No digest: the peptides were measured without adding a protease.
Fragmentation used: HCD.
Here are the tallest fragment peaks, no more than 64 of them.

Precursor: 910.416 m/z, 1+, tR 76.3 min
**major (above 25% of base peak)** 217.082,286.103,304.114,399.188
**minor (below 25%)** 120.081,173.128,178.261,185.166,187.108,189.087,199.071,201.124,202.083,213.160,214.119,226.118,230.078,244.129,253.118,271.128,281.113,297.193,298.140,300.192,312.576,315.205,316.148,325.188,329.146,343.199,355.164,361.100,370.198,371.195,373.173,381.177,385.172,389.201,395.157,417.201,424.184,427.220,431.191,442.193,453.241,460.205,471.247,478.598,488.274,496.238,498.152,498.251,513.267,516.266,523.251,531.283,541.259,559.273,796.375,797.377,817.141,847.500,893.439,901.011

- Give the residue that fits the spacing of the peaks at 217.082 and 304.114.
  The gap comes to 87.032. The residue that fits is serine (S), residue mass 87.032.

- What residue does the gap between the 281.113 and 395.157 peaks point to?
  The residue matching the gap of 114.044 is asparagine (N), residue mass 114.043.

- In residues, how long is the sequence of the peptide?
  It contains 8 residues.

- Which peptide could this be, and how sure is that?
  {"SESIVNDF": "98%"}

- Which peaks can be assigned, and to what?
  120.081 immonium F | 189.087 a2 | 217.082 b2 | 281.113 y2 | 300.192 int(SIV) | 304.114 b3 | 329.146 int(VND) | 389.201 a4 | 395.157 y3 | 399.188 b4-H2O | 417.201 b4 | 488.274 a5 | 498.251 b5-H2O | 516.266 b5
Probable second peptide in the scan: SEVGSVVSF, 1+, precursor 910.45. Ions: 253.118 y2 | 316.148 b3 | 373.173 b4 | 460.205 b5 | 559.273 b6